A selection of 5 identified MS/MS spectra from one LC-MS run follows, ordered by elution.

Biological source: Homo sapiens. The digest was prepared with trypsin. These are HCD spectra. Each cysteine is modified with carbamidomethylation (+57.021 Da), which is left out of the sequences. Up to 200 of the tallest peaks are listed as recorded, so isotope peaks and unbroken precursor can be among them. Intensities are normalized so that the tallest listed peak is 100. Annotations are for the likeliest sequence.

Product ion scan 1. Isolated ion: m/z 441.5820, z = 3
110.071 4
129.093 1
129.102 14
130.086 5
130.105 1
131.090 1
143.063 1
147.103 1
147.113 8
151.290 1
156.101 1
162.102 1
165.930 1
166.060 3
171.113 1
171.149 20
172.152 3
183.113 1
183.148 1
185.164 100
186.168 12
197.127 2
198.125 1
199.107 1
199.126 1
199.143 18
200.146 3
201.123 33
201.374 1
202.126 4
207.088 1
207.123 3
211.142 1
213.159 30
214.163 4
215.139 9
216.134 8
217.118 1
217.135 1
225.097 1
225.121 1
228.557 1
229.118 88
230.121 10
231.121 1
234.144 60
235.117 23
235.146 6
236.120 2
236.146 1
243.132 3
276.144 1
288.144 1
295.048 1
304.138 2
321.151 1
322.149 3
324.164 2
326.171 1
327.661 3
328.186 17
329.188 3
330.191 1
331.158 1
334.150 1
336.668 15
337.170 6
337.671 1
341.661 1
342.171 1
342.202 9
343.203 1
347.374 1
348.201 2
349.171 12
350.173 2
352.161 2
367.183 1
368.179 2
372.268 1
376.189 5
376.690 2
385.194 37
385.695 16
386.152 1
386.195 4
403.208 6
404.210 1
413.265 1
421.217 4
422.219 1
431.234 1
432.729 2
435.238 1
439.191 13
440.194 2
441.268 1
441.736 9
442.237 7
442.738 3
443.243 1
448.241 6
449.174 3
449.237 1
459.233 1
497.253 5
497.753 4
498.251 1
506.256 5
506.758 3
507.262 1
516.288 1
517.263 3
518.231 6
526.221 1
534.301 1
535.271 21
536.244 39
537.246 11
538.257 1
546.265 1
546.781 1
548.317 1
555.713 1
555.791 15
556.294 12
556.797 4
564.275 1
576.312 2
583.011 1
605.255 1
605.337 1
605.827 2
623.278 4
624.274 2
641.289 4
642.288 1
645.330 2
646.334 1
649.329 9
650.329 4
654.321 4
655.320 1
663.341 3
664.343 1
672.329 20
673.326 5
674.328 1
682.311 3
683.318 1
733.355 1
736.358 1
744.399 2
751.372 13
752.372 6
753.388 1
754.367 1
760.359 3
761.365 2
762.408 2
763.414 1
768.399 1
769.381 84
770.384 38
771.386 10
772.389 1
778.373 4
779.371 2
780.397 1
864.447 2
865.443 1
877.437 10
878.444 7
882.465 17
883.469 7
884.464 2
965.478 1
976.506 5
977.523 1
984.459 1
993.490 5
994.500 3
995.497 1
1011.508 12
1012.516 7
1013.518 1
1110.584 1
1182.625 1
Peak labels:
ion	m/z
y1	147.11
y2	234.14
y3	349.17
y4	448.24
y5	535.27
y6	672.33
y6^2	336.67
y7	769.38
y7^2	385.19
y8	882.47
y9	1011.51
y9^2	506.26
y10	1110.58
y10^2	555.79
b2	213.16
y1-18	129.10
y1-17	130.09
y2-18	216.13
y2-17	217.12
y3-18	331.16
y5-18	517.26
y6-18	654.32
y6-18^2	327.66
y7-18	751.37
y7-18^2	376.19
y8-18	864.45
y8-18^2	432.73
y9-18	993.49
y9-18^2	497.25
y10-18^2	546.78
a2	185.16
int(VV-28)	171.15
int(LP-28)	183.15
int(VV)	199.14
int(VE-28)	201.12
int(HS-18)	207.09
int(PH-28)	207.12
int(LP)	211.14
int(EL-28)	215.14
int(HS)	225.10
int(EL-18)	225.12
int(VE)	229.12
int(PH)	235.12
int(EL)	243.13
int(PHS-18)	304.14
int(PHS)	322.15
int(HSV)	324.16
int(VVE)	328.19
int(VEL)	342.20
int(LPH)	348.20
int(PHSV)	421.22
int(HSVN(+0.98))	439.19
int(VVEL)	441.27
int(PHSVN(+0.98))	536.24
int(PHSVN(+0.98)S)	623.28
immonium H	110.07
y1-18 13C	130.11
y1-17 13C	131.09
int(VV-28) 13C	172.15
a2 13C	186.17
int(VV) 13C	200.15
int(VE-28) 13C	202.13
b2 13C	214.16
y2-18 13C	217.14
int(VE) 13C	230.12
int(VE) 13C2	231.12
y2 13C	235.15
int(PH) 13C	236.12
int(VVE) 13C	329.19
int(VVE) 13C2	330.19
y6^2 13C	337.17
y6^2 13C2	337.67
int(VEL) 13C	343.20
y3 13C	350.17
y7-18^2 13C	376.69
y7^2 13C	385.70
y7^2 13C2	386.20
int(PHSV) 13C	422.22
int(HSVN(+0.98)) 13C	440.19
y9-18^2 13C	497.75
y9-18^2 13C2	498.25
y9^2 13C	506.76
y9^2 13C2	507.26
int(PHSVN(+0.98)) 13C	537.25
y10^2 13C	556.29
y10^2 13C2	556.80
y6-18 13C	655.32
y7-18 13C	752.37
y7 13C	770.38
y7 13C2	771.39
y7 13C3	772.39
y8-18 13C	865.44
y8 13C	883.47
y8 13C2	884.46
y9-18 13C	994.50
y9-18 13C2	995.50
y9 13C	1012.52
y9 13C2	1013.52
Top hit: IVVELPHSVN(+0.98)SK, confident

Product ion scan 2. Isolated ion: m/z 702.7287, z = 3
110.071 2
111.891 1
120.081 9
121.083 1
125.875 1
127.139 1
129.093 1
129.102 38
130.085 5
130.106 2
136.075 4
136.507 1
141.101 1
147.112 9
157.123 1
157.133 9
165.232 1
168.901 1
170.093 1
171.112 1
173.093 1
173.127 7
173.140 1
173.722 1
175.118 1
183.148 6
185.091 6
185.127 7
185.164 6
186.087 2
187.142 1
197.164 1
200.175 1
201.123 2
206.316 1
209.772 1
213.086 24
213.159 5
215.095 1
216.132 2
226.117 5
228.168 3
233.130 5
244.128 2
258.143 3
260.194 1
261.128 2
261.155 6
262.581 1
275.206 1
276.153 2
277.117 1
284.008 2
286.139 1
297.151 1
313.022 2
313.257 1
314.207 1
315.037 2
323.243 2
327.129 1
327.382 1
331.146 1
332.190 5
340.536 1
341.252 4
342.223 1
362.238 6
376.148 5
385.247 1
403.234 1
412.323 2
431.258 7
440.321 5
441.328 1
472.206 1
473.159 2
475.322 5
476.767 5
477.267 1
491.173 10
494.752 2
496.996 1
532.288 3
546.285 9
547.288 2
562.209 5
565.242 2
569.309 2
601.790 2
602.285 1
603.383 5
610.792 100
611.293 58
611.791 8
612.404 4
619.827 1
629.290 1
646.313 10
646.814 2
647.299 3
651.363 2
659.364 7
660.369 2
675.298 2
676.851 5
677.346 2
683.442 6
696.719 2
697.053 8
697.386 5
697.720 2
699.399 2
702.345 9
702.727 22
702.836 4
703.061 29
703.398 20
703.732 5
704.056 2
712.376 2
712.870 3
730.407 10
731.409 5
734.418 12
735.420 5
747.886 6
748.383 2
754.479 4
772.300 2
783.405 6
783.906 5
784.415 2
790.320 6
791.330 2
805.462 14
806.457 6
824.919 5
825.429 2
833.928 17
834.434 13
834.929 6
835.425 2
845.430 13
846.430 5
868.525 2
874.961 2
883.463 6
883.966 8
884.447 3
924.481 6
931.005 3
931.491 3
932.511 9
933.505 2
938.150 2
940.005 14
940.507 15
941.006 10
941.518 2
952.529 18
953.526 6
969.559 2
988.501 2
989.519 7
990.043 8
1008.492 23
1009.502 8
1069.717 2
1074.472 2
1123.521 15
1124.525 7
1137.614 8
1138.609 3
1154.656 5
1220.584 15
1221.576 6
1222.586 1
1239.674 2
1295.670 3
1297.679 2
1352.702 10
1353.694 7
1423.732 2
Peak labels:
ion	m/z
y1	147.11
y2	275.21
y3	362.24
y4	475.32
y5	603.38
y6	734.42
y7	805.46
y7^2	403.23
y8	952.53
y8^2	476.77
y10	1137.61
y10^2	569.31
y11^2	619.83
y12	1295.67
y13	1352.70
y13^2	676.85
y14	1423.73
y14^2	712.38
y15^2	747.89
y16^2	783.41
y17^2	833.93
y18^2	883.46
y19^2	940.01
b2	228.17
b3	341.25
b4	440.32
b6	612.40
b7	683.44
b7^2	342.22
b8	754.48
b10	868.53
b11	969.56
b13	1154.66
b14^2	651.36
y1-18	129.10
y1-17	130.09
y9-17^2	532.29
y17-18^2	824.92
y18-17^2	874.96
y19-18^2	931.01
y19-17^2	931.49
b3-18	323.24
a2	200.18
a3	313.26
a4	412.32
p-18^3	696.72
p-17^3	697.05
p^3	702.73
int(AGG)	186.09
int(TAA-18)	226.12
int(TAA)	244.13
int(LVT)	314.21
immonium F	120.08
immonium F 13C	121.08
y1-18 13C	130.11
b4 13C	441.33
y8^2 13C	477.27
y13^2 13C	677.35
p-17^3 13C	697.39
p-17^3 13C2	697.72
p^3 13C	703.06
p^3 13C2	703.40
p^3 13C3	703.73
y6 13C	735.42
y15^2 13C	748.38
y16^2 13C	783.91
y17^2 13C	834.43
y17^2 13C2	834.93
y17^2 13C3	835.43
y18^2 13C	883.97
y19^2 13C	940.51
y19^2 13C2	941.01
y8 13C	953.53
y10 13C	1138.61
y13 13C	1353.69
Top hit: KVLVTAAAGGTGQFAMQLSKK, confident

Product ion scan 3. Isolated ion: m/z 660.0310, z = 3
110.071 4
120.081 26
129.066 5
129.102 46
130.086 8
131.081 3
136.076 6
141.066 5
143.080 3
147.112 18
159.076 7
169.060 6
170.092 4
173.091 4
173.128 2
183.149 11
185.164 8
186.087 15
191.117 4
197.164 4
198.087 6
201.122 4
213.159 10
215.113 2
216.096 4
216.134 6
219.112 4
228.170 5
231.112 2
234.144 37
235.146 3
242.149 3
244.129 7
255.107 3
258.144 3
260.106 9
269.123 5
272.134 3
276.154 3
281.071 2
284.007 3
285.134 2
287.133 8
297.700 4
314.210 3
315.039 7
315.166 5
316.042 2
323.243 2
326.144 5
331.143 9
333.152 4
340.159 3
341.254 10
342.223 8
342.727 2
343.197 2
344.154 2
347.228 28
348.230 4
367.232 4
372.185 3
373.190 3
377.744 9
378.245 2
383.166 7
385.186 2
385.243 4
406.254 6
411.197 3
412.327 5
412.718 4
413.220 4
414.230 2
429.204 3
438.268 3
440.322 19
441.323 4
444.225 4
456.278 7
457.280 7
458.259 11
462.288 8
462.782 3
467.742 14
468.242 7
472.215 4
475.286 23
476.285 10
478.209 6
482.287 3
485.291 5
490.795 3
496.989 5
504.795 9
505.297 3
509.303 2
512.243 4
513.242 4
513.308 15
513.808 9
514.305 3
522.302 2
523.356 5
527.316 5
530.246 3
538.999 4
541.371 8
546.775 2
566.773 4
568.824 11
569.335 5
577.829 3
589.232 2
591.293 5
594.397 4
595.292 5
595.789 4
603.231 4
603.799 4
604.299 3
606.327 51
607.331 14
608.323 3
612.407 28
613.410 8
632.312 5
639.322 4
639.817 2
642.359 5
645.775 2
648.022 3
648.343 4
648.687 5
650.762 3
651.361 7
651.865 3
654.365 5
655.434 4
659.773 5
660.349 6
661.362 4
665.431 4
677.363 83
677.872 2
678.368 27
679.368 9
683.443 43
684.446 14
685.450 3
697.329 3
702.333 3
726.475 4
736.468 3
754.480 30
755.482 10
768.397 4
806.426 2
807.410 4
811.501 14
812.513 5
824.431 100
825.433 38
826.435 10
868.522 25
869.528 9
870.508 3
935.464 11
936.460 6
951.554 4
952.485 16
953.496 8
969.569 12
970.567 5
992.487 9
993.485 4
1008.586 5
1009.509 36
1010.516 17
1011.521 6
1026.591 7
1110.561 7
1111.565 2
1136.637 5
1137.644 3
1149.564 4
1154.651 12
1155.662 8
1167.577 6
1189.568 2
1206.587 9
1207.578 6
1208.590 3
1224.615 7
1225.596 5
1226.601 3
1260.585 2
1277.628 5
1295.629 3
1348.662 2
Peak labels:
ion	m/z
y1	147.11
y2	234.14
y3	347.23
y4	475.29
y5	606.33
y6	677.36
y7	824.43
y7^2	412.72
y8	952.49
y9	1009.51
y10	1110.56
y11	1167.58
y13	1295.63
b2	228.17
b3	341.25
b4	440.32
b5	541.37
b6	612.41
b7	683.44
b7^2	342.22
b8	754.48
b8^2	377.74
b9	811.50
b9^2	406.25
b10	868.52
b11	969.57
b11^2	485.29
b12	1026.59
b13	1154.65
b13^2	577.83
b14^2	651.36
y1-18	129.10
y1-17	130.09
y2-18	216.13
y4-18	457.28
y4-17	458.26
y7-18	806.43
y7-17	807.41
y8-17	935.46
y8-18^2	467.74
y9-17	992.49
y10-18^2	546.78
y11-18	1149.56
y12-18	1206.59
y12-18^2	603.80
y13-18	1277.63
y13-18^2	639.32
y14-18	1348.66
b3-18	323.24
b5-18	523.36
b6-18	594.40
b6-18^2	297.70
b7-18	665.43
b8-18	736.47
b11-18	951.55
b12-18	1008.59
b12-18^2	504.80
b13-18	1136.64
b13-18^2	568.82
b14-18^2	642.36
a4	412.33
int(AG)	129.07
int(GT-28)	131.08
int(GT-18)	141.07
int(AA)	143.08
int(GT)	159.08
int(TA)	173.09
int(VT-28)	173.13
int(VL-28)	185.16
int(GQ)	186.09
int(FA-28)	191.12
int(GGT-18)	198.09
int(VT)	201.12
int(VL)	213.16
int(GGT)	216.10
int(FA)	219.11
int(QL)	242.15
int(TAA)	244.13
int(MQ)	260.11
int(TGQ-18)	269.12
int(TGQ)	287.13
int(TAAA)	315.17
int(AMQ)	331.14
int(GQF)	333.15
int(VTAA)	343.20
int(GTGQ)	344.15
int(MQL)	373.19
int(LVTA)	385.24
int(AMQL)	444.23
int(QFAM)	478.21
immonium F	120.08
y2 13C	235.15
b7^2 13C	342.73
y3 13C	348.23
b8^2 13C	378.25
y7^2 13C	413.22
b4 13C	441.32
y8-18^2 13C	468.24
b12-18^2 13C	505.30
y12-18^2 13C	604.30
y5 13C	607.33
b6 13C	613.41
b14^2 13C	651.87
y6 13C	678.37
y6 13C2	679.37
b7 13C	684.45
b7 13C2	685.45
b8 13C	755.48
y7 13C	825.43
y7 13C2	826.44
b10 13C	869.53
y8-17 13C	936.46
y8 13C	953.50
b11 13C	970.57
y9-17 13C	993.49
y9 13C	1010.52
y9 13C2	1011.52
y10 13C	1111.57
b13-18 13C	1137.64
b13 13C	1155.66
Top hit: KVLVTAAAGGTGQFAMQLSK, confident

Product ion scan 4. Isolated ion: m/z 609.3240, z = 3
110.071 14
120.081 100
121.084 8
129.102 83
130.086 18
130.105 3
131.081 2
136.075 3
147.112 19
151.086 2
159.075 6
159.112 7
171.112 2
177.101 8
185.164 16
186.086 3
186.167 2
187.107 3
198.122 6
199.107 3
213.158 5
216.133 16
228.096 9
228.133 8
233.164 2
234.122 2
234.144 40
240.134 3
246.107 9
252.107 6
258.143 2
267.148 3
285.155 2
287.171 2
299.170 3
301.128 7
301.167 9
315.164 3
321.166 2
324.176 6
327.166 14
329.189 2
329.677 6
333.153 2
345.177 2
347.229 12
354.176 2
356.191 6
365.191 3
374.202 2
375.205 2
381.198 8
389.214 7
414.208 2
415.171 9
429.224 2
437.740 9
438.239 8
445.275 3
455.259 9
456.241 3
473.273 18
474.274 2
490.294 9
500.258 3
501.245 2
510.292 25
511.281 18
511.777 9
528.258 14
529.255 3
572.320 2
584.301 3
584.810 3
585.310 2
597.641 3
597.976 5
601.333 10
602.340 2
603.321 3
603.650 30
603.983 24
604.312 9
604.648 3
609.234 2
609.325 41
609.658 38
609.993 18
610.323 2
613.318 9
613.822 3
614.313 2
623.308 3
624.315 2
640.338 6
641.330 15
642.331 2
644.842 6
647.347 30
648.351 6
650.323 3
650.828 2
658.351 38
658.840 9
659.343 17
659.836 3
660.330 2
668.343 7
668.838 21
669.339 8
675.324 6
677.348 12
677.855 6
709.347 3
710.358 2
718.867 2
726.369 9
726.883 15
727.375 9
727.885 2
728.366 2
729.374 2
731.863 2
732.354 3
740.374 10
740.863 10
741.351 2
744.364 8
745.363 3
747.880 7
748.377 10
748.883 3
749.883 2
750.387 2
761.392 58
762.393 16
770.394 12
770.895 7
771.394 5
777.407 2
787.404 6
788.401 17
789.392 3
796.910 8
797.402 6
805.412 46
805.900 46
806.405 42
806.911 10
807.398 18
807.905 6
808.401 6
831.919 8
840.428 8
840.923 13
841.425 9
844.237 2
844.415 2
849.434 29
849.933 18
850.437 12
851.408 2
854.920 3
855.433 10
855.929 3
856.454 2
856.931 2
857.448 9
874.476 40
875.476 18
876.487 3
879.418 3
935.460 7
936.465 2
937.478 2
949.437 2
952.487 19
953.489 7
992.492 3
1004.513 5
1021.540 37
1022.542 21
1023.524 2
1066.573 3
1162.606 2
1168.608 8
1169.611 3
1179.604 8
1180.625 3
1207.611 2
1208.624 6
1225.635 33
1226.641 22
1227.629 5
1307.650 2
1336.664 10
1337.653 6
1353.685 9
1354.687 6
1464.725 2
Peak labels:
ion	m/z
y1	147.11
y2	234.14
y3	347.23
y4	510.29
y5	647.35
y5^2	324.18
y6	761.39
y6^2	381.20
y7	874.48
y7^2	437.74
y8	1021.54
y8^2	511.28
y9	1168.61
y9^2	584.81
y10	1225.64
y10^2	613.32
y11	1353.69
y11^2	677.35
y12^2	726.88
y13^2	770.39
y15^2	849.43
b2	216.13
b3	287.17
b4	374.20
b5	473.27
b6	601.33
b6^2	301.17
b7	658.35
b7^2	329.68
b8	805.41
b9	952.49
b11	1179.60
b12^2	658.84
b13^2	740.37
b14^2	796.91
b15^2	840.43
y1-18	129.10
y1-17	130.09
y6-17	744.36
y7-18	856.45
y7-17	857.45
y7-17^2	429.22
y8-17	1004.51
y10-18	1207.61
y10-17	1208.62
y11-17	1336.66
y11-18^2	668.34
y11-17^2	668.84
y15-17^2	840.92
b2-18	198.12
b2-17	199.11
b4-18	356.19
b5-18	455.26
b5-17	456.24
b5-18^2	228.13
b6-17	584.30
b7-18	640.34
b7-17	641.33
b7-17^2	321.17
b8-18	787.40
b8-17	788.40
b9-17	935.46
b11-17	1162.61
b12-17^2	650.32
b13-17^2	731.86
b15-17^2	831.92
a5	445.28
p-18^3	603.32
p-17^3	603.65
p^3	609.33
int(SA-28)	131.08
int(SA)	159.08
int(SV-28)	159.11
int(QG)	186.09
int(SV)	187.11
int(SAS-18)	228.10
int(ASV-18)	240.13
int(SAS)	246.11
int(NH)	252.11
int(ASV)	258.14
int(VQG)	285.16
int(HY)	301.13
int(SVQ)	315.16
int(QGF)	333.15
int(SASV)	345.18
int(LNH)	365.19
int(FLN)	375.21
int(NHY)	415.17
int(HYLS)	501.25
int(LNHY)	528.26
immonium H	110.07
immonium F	120.08
immonium Y	136.08
immonium F 13C	121.08
y1-18 13C	130.11
y7^2 13C	438.24
b5 13C	474.27
y9^2 13C	585.31
b6 13C	602.34
p-17^3 13C	603.98
p-17^3 13C2	604.31
p-17^3 13C3	604.65
p^3 13C	609.66
p^3 13C2	609.99
p^3 13C3	610.32
y10^2 13C	613.82
b7-17 13C	642.33
y5 13C	648.35
b12-17^2 13C	650.83
y11-17^2 13C	669.34
y11^2 13C	677.86
y6-17 13C	745.36
y6 13C	762.39
y13^2 13C	770.90
y13^2 13C2	771.39
y15-17^2 13C	841.43
y15^2 13C	849.93
y15^2 13C2	850.44
y7 13C	875.48
b9-17 13C	936.47
b9 13C	953.49
y8 13C	1022.54
y9 13C	1169.61
y10 13C	1226.64
y11 13C	1354.69
Top hit: KSASVQGFFLNHYLSK, confident

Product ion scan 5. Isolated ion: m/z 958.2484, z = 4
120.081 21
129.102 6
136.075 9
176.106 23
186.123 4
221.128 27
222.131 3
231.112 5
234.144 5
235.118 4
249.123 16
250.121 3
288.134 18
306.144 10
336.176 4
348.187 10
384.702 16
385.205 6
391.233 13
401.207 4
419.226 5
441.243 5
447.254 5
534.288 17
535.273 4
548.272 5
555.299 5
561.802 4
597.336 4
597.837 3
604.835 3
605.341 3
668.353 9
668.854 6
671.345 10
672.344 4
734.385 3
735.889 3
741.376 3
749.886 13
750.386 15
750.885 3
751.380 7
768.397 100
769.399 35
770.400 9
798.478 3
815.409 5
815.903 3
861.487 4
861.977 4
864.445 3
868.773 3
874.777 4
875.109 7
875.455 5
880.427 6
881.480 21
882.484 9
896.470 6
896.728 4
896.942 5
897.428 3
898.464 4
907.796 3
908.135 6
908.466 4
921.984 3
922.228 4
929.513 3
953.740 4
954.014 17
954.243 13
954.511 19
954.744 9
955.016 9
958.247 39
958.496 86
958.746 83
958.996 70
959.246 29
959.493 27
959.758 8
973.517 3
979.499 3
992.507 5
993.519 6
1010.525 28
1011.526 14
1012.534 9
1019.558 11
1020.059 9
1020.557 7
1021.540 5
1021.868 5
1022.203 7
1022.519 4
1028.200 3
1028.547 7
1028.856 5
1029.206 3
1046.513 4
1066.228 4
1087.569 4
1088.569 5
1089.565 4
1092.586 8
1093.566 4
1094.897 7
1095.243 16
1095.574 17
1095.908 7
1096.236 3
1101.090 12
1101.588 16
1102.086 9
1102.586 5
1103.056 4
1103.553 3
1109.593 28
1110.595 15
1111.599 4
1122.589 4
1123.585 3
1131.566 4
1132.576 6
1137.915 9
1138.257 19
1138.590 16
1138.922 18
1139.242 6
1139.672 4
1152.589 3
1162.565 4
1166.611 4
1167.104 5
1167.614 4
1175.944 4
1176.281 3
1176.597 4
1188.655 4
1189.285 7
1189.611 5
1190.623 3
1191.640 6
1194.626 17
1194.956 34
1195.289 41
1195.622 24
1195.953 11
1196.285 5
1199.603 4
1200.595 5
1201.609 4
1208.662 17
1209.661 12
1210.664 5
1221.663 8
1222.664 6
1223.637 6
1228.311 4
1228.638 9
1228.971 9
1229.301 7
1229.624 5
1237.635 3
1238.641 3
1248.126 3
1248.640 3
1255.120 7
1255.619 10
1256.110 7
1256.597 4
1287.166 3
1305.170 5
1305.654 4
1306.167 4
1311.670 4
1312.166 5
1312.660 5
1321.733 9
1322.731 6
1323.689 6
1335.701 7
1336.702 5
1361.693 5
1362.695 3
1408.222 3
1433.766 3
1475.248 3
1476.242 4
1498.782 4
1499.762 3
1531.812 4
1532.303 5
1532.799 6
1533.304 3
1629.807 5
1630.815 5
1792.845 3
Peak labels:
ion	m/z
y2	234.14
y3	348.19
y4	447.25
y5	534.29
y6	671.35
y6^2	336.18
y7	768.40
y7^2	384.70
y8	881.48
y8^2	441.24
y9	1010.53
y10	1109.59
y10^2	555.30
y11	1208.66
y11^2	604.84
y12	1321.73
y16^2	861.49
y19^2	1019.56
y20^2	1101.09
y20^3	734.39
y21^2	1166.61
y22^2	1248.13
y23^2	1305.17
y27^3	1028.20
y29^3	1094.90
y30^3	1137.92
y32^3	1194.63
y33^3	1228.31
b2	249.12
b3	306.14
b4	419.23
b5	548.27
b10	1122.59
b10^2	561.80
b11	1221.66
b12	1335.70
b12^2	668.35
b13	1498.78
b13^2	749.89
b14	1629.81
b14^2	815.41
b15^2	896.94
b20^2	1162.57
b22^2	1255.12
b23^2	1311.67
b23^3	874.78
b24^3	907.80
b26^2	1475.25
b27^2	1531.81
b27^3	1021.54
b32^3	1199.60
y1-18	129.10
y7-18	750.39
y7-17	751.38
y8-17	864.45
y9-18	992.51
y11-17	1191.64
b2-18	231.11
b3-18	288.13
b13-17^2	741.38
b18-17^2	1046.51
a2	221.13
a4	391.23
p-18^4	953.74
p^4	958.25
int(GK)	186.12
int(PH)	235.12
immonium F	120.08
immonium Y	136.08
a2 13C	222.13
y7^2 13C	385.21
y11^2 13C	605.34
b12^2 13C	668.85
y6 13C	672.34
y7 13C	769.40
y7 13C2	770.40
b14^2 13C	815.90
b23^3 13C	875.11
y8 13C	882.48
b24^3 13C	908.14
b24^3 13C2	908.47
p^4 13C	958.50
p^4 13C2	958.75
p^4 13C3	959.00
y9 13C	1011.53
y9 13C2	1012.53
y19^2 13C	1020.06
y19^2 13C2	1020.56
b27^3 13C	1021.87
b27^3 13C2	1022.20
y20^2 13C	1101.59
y20^2 13C2	1102.09
y20^2 13C3	1102.59
y10 13C	1110.60
y10 13C2	1111.60
b10 13C	1123.59
y30^3 13C	1138.26
y30^3 13C2	1138.59
y30^3 13C3	1138.92
y21^2 13C	1167.10
y21^2 13C2	1167.61
y32^3 13C	1194.96
y32^3 13C2	1195.29
y32^3 13C3	1195.62
y11 13C	1209.66
y11 13C2	1210.66
b11 13C	1222.66
y33^3 13C	1228.64
y33^3 13C2	1228.97
y33^3 13C3	1229.30
b22^2 13C	1255.62
b22^2 13C2	1256.11
b23^2 13C	1312.17
b23^2 13C2	1312.66
y12 13C	1322.73
b12 13C	1336.70
b27^2 13C	1532.30
b27^2 13C2	1532.80
b27^2 13C3	1533.30
b14 13C	1630.82
Top hit: FTGLESIFRAVNYMYMGKNTGKIVVELPHSVNSK, confident